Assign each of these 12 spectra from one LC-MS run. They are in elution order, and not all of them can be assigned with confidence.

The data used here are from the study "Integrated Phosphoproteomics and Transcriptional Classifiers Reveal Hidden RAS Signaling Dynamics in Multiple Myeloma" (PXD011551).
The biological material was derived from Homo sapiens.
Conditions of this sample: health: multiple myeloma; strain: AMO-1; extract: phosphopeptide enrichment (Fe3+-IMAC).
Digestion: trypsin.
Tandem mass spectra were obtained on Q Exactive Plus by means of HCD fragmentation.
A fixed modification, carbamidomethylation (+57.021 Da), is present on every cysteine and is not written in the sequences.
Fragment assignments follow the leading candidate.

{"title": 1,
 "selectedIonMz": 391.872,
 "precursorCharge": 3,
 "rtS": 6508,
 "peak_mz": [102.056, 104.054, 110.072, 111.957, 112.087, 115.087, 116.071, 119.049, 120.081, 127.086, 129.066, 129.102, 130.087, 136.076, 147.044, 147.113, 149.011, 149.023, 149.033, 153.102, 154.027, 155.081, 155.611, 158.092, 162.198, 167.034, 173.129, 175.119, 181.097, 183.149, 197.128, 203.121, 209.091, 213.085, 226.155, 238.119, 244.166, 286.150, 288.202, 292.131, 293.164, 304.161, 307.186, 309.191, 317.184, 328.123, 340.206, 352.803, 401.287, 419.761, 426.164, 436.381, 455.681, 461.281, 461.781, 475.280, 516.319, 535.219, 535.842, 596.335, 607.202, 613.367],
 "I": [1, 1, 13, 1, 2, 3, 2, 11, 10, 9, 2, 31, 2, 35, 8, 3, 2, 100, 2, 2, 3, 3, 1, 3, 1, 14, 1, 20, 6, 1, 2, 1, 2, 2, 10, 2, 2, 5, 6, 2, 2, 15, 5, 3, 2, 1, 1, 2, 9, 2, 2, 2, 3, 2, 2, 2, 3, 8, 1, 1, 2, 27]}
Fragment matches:
y1: 175.119
y2: 288.202
y3: 401.287
y4: 516.319
y5: 613.367
y5++: 307.186
y7++: 419.761
b2: 155.081
y1-NH3: 158.092
y5-NH3: 596.335
y8-H3PO4++: 461.281
b3-H3PO4: 238.119
a2: 127.086
immonium R-NH3: 112.087
y8-H3PO4++ iso1: 461.781
Top hit: GPT(+79.97)PKPDLLR
Certainty: very high
Cleavages seen: 7 of 9
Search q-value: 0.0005
Protein match: Little elongation complex subunit 1 (ICE1, Q9Y2F5)
Organism: Homo sapiens

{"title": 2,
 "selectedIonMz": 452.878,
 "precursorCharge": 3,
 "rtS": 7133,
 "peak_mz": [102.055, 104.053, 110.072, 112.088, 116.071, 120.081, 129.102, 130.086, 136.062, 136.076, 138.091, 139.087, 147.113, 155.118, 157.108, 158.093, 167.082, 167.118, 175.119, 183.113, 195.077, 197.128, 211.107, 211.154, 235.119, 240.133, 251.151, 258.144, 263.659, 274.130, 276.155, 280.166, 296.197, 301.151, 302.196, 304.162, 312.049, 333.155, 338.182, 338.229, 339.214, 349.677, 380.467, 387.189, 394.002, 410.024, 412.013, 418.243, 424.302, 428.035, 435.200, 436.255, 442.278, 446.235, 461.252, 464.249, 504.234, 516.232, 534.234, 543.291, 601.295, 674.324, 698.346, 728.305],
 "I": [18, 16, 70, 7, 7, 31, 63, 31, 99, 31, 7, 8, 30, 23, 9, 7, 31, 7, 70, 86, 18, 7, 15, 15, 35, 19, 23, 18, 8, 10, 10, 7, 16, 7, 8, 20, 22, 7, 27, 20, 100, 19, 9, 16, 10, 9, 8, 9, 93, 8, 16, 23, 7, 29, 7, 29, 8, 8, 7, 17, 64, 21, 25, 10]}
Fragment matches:
y1: 175.119
y2: 304.162
y5: 601.295
y5++: 301.151
y6: 698.346
y6++: 349.677
y1-H2O: 157.108
y1-NH3: 158.093
y8-NH3++: 446.235
b5-H3PO4: 464.249
immonium E: 102.055
immonium R-NH3: 112.088
Top hit: SS(+79.97)PPLPPPAEER
Certainty: moderate
Next best: S(+79.97)SPPLPPPAEER - very low
Protein match: Protein capicua homolog (CIC, Q96RK0)
Organism: Homo sapiens

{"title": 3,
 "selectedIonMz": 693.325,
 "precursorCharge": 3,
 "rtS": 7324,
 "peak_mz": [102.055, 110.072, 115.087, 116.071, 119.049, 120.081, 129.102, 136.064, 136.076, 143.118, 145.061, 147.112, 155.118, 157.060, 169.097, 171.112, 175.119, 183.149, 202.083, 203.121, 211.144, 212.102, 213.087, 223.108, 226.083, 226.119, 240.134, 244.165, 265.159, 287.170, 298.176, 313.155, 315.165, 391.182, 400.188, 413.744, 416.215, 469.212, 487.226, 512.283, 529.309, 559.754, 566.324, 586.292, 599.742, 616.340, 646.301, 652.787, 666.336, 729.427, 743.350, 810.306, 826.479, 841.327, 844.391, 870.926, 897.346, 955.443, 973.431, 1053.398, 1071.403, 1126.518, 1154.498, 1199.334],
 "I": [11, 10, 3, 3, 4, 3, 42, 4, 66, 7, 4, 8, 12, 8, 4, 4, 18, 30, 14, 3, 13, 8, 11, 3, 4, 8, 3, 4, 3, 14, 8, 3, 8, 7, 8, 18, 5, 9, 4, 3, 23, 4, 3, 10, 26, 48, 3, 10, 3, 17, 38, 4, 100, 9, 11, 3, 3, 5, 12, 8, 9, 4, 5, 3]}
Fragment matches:
y1: 175.119
y5: 529.309
y5++: 265.159
y6: 616.340
y7: 729.427
y8: 826.479
y8++: 413.744
y5-NH3: 512.283
b5-H3PO4: 487.226
b6-H3PO4: 586.292
b9-H2O: 897.346
b11-H2O: 1071.403
b12-H3PO4: 1154.498
internal AV-CO: 143.118
internal GS: 145.061
internal PA: 169.097
internal AV: 171.112
internal PI-CO: 183.149
internal PI: 211.144
internal PIS: 298.176
immonium Y: 136.076
Top hit: S(+79.97)RSSSVGSSSSYPISPAVSR
Certainty: very low
Next best: SRS(+79.97)SSVGSSSSYPISPAVSR - very low; SRSSS(+79.97)VGSSSSYPISPAVSR - very low; SRSS(+79.97)SVGSSSSYPISPAVSR - very low
Protein match: Plectin (PLEC, Q15149)
Organism: Homo sapiens

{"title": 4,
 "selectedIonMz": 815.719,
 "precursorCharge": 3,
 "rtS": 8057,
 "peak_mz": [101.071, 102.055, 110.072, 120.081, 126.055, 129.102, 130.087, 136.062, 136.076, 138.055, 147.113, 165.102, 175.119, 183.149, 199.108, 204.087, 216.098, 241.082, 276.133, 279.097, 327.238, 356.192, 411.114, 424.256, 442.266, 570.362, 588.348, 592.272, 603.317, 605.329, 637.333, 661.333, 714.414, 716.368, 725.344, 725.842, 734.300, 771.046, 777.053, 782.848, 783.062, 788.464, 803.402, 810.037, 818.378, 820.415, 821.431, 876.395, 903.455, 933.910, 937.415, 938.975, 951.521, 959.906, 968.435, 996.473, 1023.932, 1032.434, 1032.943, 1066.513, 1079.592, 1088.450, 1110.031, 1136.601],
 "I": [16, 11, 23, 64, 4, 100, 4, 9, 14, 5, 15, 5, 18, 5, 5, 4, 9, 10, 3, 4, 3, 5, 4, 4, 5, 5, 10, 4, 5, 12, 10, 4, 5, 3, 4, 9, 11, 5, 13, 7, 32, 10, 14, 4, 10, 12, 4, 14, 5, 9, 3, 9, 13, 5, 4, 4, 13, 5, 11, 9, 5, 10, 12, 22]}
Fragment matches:
y1: 175.119
y5: 588.348
y7: 788.464
y8: 951.521
y9: 1079.592
y10: 1136.601
y11++: 637.333
y13++: 716.368
y15++: 803.402
y17++: 903.455
y18++: 938.975
y3-H2O++: 165.102
y21-H3PO4++: 1066.513
y22-H3PO4++: 1110.031
b2-NH3: 199.108
b4-H3PO4: 356.192
prec-H3PO4+++: 783.062
prec-NH3+++: 810.037
internal SILQ: 442.266
immonium Q: 101.071
immonium H: 110.072
immonium Y: 136.076
Top hit: KSAS(+79.97)DASISSGTHGQYSILQTAR
Certainty: high
Next best: KS(+79.97)ASDASISSGTHGQYSILQTAR - very low
Cleavages seen: 11 of 22
Protein match: Synaptojanin-2 (SYNJ2, O15056)
Organism: Homo sapiens

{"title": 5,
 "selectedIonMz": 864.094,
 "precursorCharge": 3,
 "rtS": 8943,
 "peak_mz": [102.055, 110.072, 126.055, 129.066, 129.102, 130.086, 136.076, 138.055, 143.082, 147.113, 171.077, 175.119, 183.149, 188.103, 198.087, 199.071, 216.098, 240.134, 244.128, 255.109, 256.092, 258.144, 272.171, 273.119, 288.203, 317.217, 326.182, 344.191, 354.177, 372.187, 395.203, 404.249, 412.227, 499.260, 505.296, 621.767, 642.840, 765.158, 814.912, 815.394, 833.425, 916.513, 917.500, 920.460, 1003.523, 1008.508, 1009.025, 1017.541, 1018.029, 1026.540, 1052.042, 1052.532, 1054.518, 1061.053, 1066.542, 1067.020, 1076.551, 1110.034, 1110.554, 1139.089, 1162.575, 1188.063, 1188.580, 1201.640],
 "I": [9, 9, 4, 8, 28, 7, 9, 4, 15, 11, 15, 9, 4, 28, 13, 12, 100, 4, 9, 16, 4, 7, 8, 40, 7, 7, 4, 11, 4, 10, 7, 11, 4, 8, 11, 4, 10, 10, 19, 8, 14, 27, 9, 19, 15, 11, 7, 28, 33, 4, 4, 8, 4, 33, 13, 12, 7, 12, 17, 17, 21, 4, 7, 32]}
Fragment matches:
y1: 147.113
y3: 317.217
y4: 404.249
y5: 505.296
y9: 916.513
y12: 1201.640
y22++: 1110.034
b2: 216.098
b3: 273.119
b4: 372.187
b11: 1054.518
y1-H2O: 129.102
y1-NH3: 130.086
y13-H3PO4++: 642.840
y21-H3PO4++: 1017.541
y22-H3PO4++: 1061.053
y24-H3PO4++: 1139.089
b2-H2O: 198.087
b2-NH3: 199.071
b3-H2O: 255.109
b3-NH3: 256.092
b4-H2O: 354.177
a2: 188.103
a4: 344.191
internal TGV-H2O: 240.134
internal GVS: 244.128
internal TGV: 258.144
internal PASR: 412.227
Top hit: NTGVSPASRPSPGT(+79.97)PTSPSNLTSGLK
Certainty: high
Next best: NTGVSPASRPS(+79.97)PGTPTSPSNLTSGLK - very low
Cleavages seen: 10 of 25
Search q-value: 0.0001
Protein match: Regulation of nuclear pre-mRNA domain-containing protein 2 (RPRD2, Q5VT52)
Organism: Homo sapiens

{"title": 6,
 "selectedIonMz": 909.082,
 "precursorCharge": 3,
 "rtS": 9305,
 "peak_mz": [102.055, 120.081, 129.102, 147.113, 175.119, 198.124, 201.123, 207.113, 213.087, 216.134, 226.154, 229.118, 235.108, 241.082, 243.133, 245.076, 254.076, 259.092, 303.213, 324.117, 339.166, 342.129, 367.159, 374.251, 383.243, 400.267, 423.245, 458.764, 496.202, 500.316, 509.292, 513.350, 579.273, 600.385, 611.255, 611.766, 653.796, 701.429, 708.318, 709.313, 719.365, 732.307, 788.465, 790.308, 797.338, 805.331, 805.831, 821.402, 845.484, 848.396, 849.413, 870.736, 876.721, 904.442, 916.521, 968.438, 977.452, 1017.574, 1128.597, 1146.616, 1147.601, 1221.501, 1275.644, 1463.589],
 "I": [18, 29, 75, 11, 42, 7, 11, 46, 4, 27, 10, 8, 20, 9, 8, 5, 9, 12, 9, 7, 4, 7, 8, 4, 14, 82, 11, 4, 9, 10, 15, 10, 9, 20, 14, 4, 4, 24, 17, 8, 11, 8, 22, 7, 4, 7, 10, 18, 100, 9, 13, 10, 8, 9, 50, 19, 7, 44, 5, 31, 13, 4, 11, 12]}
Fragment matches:
y1: 175.119
y2: 303.213
y3: 400.267
y4: 513.350
y5: 600.385
y6: 701.429
y7: 788.465
y8: 845.484
y8++: 423.245
y9: 916.521
y9++: 458.764
y10: 1017.574
y10++: 509.292
y11: 1146.616
y12: 1275.644
b2: 235.108
b5: 579.273
b6: 708.318
b7: 821.402
b8: 968.438
b13++: 790.308
y3-NH3: 383.243
y11-H2O: 1128.597
b8-CH4SO: 904.442
a2: 207.113
internal SK-H2O: 198.124
internal SI: 201.123
internal SK: 216.134
internal PK: 226.154
internal DL: 229.118
internal EE-H2O: 241.082
internal EL: 243.133
internal EE: 259.092
immonium E: 102.055
immonium F: 120.081
Top hit: SFSKEELM(+15.99)SS(+79.97)DLEETAGSTSIPKR
Certainty: low
Next best: SFSKEELM(+15.99)S(+79.97)SDLEETAGSTSIPKR - low
Protein match: Nucleolar protein 56 (NOP56, O00567)
Organism: Homo sapiens

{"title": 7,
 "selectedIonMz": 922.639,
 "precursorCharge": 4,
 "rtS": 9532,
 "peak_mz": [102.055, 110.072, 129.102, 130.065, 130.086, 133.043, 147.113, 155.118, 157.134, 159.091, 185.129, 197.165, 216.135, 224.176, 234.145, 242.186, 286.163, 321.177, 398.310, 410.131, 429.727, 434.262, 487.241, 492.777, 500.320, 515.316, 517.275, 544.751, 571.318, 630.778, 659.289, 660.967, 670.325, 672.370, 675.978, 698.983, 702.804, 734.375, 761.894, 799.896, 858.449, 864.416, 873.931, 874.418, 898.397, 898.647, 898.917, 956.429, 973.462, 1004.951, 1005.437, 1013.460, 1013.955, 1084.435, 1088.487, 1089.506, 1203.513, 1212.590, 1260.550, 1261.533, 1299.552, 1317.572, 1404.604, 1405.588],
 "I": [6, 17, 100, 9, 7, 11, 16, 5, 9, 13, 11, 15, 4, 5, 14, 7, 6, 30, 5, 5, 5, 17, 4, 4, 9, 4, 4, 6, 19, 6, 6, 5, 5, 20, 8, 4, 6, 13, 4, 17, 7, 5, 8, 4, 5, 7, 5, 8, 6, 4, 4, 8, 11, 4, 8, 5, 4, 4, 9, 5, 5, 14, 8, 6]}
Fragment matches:
y1: 147.113
y2: 234.145
y3: 321.177
y4: 434.262
y5: 571.318
y5++: 286.163
y6: 672.370
y7: 858.449
y7++: 429.727
y8++: 487.241
y9++: 544.751
y11: 1260.550
y11++: 630.778
y12: 1317.572
y12++: 659.289
y13: 1404.604
y13++: 702.804
b2: 242.186
b9++: 492.777
b13++: 734.375
b14++: 799.896
b15++: 864.416
b17++: 1005.437
y1-H2O: 129.102
y1-NH3: 130.086
y2-H2O: 216.135
y12-H2O: 1299.552
b2-H2O: 224.176
b18-H3PO4++: 1013.460
internal IA-CO: 157.134
internal IA: 185.129
immonium E: 102.055
immonium H: 110.072
immonium C(cam): 133.043
immonium W: 159.091
b18-H3PO4++ iso1: 1013.955
Top hit: KIALESEGRPEEQMES(+79.97)DNCSGGDDDWTHLSSK
Certainty: very high
Cleavages seen: 18 of 31
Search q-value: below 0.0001
Protein match: Sequestosome-1 (SQSTM1, Q13501)
Organism: Homo sapiens

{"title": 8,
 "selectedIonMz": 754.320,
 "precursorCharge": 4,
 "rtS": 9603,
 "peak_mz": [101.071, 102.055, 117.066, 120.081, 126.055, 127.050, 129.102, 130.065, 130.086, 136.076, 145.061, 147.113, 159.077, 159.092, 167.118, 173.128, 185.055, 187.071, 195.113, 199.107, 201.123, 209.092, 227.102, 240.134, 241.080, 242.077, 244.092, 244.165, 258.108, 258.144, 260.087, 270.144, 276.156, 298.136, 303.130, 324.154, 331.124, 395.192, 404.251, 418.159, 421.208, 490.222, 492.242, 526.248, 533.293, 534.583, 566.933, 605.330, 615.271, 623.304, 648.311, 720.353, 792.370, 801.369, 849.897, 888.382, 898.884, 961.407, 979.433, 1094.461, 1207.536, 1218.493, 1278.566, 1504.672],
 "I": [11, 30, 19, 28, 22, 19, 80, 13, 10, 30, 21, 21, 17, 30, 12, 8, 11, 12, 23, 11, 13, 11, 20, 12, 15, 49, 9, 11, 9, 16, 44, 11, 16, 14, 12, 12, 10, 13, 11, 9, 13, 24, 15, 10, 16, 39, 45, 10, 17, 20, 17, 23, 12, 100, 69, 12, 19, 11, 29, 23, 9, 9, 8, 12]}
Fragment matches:
y1: 147.113
y2: 276.156
y3: 404.251
y4: 533.293
y15++: 898.884
b2: 145.061
b3: 260.087
b4: 331.124
b5: 418.159
b9: 961.407
b11: 1218.493
y1-H2O: 129.102
y1-NH3: 130.086
y2-H2O: 258.144
y8-H3PO4: 979.433
y8-H3PO4++: 490.222
y9-H3PO4: 1094.461
y10-H3PO4: 1207.536
y13-H3PO4: 1504.672
y14-H3PO4++: 801.369
y15-H3PO4++: 849.897
b2-H2O: 127.050
b3-H2O: 242.077
a2: 117.066
a4: 303.130
internal AS: 159.077
internal PP-CO: 167.118
internal DA: 187.071
internal PP: 195.113
internal EP-CO: 199.107
internal EP-H2O: 209.092
internal EP: 227.102
internal DQ: 244.092
internal QE: 258.108
internal EPP: 324.154
internal PPEA: 395.192
internal EPPP: 421.208
internal PPPEA: 492.242
internal PEALD: 526.248
internal PPPEAL: 605.330
internal PPEALD: 623.304
immonium Q: 101.071
immonium E: 102.055
immonium F: 120.081
immonium W: 159.092
Top hit: GSDASWKNDQEPPPEALDFS(+79.97)DDEKEK
Certainty: very high
Cleavages seen: 10 of 25
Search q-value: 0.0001
Protein match: H/ACA ribonucleoprotein complex non-core subunit NAF1 (NAF1, Q96HR8)
Organism: Homo sapiens

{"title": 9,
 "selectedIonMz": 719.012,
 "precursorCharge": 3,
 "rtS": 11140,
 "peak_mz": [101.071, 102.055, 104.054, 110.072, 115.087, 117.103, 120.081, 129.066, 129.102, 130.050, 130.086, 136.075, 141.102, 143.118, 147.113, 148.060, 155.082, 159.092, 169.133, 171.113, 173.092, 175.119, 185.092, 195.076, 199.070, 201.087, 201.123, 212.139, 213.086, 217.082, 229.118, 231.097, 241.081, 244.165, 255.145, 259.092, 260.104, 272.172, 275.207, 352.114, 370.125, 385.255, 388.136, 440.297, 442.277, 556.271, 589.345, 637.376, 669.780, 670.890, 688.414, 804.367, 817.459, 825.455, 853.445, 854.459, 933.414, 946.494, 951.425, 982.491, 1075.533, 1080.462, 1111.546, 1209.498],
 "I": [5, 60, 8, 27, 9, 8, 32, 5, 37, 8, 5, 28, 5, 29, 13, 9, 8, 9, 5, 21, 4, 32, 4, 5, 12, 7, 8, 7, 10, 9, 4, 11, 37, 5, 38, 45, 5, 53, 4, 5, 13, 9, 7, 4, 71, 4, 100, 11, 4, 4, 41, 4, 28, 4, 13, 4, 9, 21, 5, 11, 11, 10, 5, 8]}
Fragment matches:
y1: 175.119
y2: 272.172
y3: 385.255
y4: 442.277
y5: 589.345
y6: 688.414
y7: 817.459
y8: 946.494
y9: 1075.533
b2: 171.113
b4: 440.297
b8: 951.425
b9: 1080.462
b10: 1209.498
b11++: 669.780
y2-NH3: 255.145
b4-NH3++: 212.139
b6-H3PO4: 637.376
b7-H2O: 804.367
b8-H3PO4: 853.445
b8-H2O: 933.414
b9-H3PO4: 982.491
b10-H3PO4: 1111.546
b10-H3PO4++: 556.271
a2: 143.118
internal SE-H2O: 199.070
internal EV-CO: 201.123
internal SE: 217.082
internal EV: 229.118
internal EE-CO: 231.097
internal EE-H2O: 241.081
internal EE: 259.092
internal EEE-H2O: 370.125
internal EEE: 388.136
immonium Q: 101.071
immonium E: 102.055
immonium F: 120.081
Top hit: GILRS(+79.97)QSEEEEEVFGIPR
Certainty: high
Next best: GILRSQS(+79.97)EEEEEVFGIPR - very low
Cleavages seen: 12 of 17
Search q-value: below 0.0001
Protein match: EF-hand calcium-binding domain-containing protein 4B (CRACR2A, Q9BSW2)
Organism: Homo sapiens

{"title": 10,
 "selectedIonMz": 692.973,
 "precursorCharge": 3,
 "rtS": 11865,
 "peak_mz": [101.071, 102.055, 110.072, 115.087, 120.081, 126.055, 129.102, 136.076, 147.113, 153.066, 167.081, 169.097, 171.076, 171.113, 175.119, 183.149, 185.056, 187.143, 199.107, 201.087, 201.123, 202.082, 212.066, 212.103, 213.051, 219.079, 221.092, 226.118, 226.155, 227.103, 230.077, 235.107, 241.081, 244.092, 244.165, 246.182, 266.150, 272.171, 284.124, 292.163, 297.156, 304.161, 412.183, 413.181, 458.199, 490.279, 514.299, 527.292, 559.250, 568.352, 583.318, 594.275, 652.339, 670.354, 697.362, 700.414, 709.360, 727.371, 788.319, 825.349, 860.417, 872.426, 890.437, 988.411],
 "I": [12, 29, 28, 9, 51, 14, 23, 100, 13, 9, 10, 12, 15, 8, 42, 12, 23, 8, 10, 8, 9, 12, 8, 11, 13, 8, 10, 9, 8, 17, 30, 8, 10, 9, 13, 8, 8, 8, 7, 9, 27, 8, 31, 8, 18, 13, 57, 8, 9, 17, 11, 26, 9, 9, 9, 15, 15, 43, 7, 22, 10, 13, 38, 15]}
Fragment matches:
y1: 175.119
y2: 304.161
y4: 514.299
y7: 825.349
y7++: 413.181
y8: 988.411
b2: 230.077
b7: 788.319
y5-H3PO4: 583.318
y5-H3PO4++: 292.163
y6-H3PO4: 670.354
y7-H3PO4: 727.371
y8-H3PO4: 890.437
b2-H2O: 212.066
b2-NH3: 213.051
a2: 202.082
internal PA: 169.097
internal NP: 212.103
internal YG: 221.092
internal FS: 235.107
internal QD: 244.092
internal PAQ: 297.156
internal PAQD: 412.183
internal PAQDF: 559.250
immonium Q: 101.071
immonium E: 102.055
immonium F: 120.081
immonium Y: 136.076
Top hit: DNPAQDFSTLYGSS(+79.97)PLER
Certainty: high
Cleavages seen: 7 of 17
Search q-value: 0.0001
Protein match: Mediator of RNA polymerase II transcription subunit 1 (MED1, Q15648)
Organism: Homo sapiens

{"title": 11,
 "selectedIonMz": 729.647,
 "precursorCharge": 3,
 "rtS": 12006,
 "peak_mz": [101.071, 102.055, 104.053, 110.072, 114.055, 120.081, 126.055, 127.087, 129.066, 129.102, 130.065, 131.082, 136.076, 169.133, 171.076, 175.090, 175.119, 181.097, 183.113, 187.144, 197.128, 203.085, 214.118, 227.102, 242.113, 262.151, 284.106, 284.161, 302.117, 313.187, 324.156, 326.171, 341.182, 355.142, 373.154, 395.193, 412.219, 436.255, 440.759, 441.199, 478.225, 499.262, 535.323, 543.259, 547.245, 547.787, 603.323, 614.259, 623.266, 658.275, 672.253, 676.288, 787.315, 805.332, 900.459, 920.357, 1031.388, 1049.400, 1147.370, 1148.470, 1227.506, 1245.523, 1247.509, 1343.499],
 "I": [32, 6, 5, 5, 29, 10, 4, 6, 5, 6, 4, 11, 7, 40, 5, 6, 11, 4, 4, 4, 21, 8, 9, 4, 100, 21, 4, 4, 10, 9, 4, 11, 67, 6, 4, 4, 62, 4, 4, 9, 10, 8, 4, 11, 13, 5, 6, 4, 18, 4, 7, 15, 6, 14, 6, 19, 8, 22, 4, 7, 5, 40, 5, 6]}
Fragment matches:
y1: 175.119
y2: 262.151
y4: 478.225
y9: 1147.370
y11: 1343.499
y11++: 672.253
b1: 114.055
b2: 242.113
b3: 341.182
b4: 412.219
b5: 543.259
y5-H3PO4: 547.245
y6-H3PO4: 676.288
y7-H3PO4: 805.332
y8-H3PO4: 920.357
y9-H3PO4: 1049.400
y10-H3PO4: 1148.470
y11-H3PO4: 1245.523
y11-H3PO4++: 623.266
b3-NH3: 324.156
b4-NH3: 395.193
a2: 214.118
a3: 313.187
internal PV-CO: 169.133
internal AM-CO: 175.090
internal PV: 197.128
internal AM: 203.085
internal PVE: 326.171
internal PVED: 441.199
immonium Q: 101.071
immonium E: 102.055
immonium M: 104.053
Top hit: (+42.01)-AQVAMSTLPVEDEES(+79.97)SESR
Certainty: high
Cleavages seen: 10 of 18
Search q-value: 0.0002
Protein match: General transcription factor II-I (GTF2I, P78347)
Organism: Homo sapiens

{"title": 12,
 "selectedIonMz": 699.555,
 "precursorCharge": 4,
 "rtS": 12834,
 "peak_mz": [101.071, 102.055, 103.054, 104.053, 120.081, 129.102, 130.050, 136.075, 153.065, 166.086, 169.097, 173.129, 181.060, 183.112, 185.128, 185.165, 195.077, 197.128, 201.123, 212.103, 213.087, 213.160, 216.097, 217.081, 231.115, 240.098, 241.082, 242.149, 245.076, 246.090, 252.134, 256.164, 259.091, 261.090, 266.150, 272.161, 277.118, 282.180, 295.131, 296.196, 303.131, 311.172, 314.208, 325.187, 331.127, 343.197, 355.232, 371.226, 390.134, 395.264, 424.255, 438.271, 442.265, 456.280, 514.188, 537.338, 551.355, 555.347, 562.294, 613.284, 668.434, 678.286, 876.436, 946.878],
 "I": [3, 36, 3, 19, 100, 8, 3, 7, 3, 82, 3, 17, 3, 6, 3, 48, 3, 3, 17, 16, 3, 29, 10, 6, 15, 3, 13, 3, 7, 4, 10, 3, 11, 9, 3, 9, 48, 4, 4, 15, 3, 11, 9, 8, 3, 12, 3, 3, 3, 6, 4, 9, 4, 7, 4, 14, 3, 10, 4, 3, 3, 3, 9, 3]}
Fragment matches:
y1: 166.086
y2: 295.131
b2: 213.160
b3: 314.208
b6: 555.347
b7: 668.434
y2-H2O: 277.118
b3-H2O: 296.196
b4-H2O: 395.264
b6-H2O: 537.338
a2: 185.165
internal PA: 169.097
internal VT-CO: 173.129
internal VT-H2O: 183.112
internal AI: 185.128
internal VT: 201.123
internal NP: 212.103
internal SQ: 216.097
internal EE-H2O: 241.082
internal VAA: 242.149
internal NM: 246.090
internal AAI: 256.164
internal EE: 259.091
internal ME: 261.090
internal TVA: 272.161
internal PNV: 311.172
internal SQD: 331.127
internal TVAA: 343.197
internal VAAI: 355.232
internal VTVA: 371.226
internal MEE: 390.134
immonium Q: 101.071
immonium E: 102.055
immonium M: 104.053
immonium F: 120.081
Top hit: IVTVAAISQDSNPAT(+79.97)PNVS(+79.97)TNMEEF
Certainty: very low
Next best: IVTVAAISQDS(+79.97)NPATPNVS(+79.97)TNMEEF - very low; IVTVAAISQDS(+79.97)NPAT(+79.97)PNVSTNMEEF - very low; IVTVAAISQDSNPAT(+79.97)PNVST(+79.97)NMEEF - very low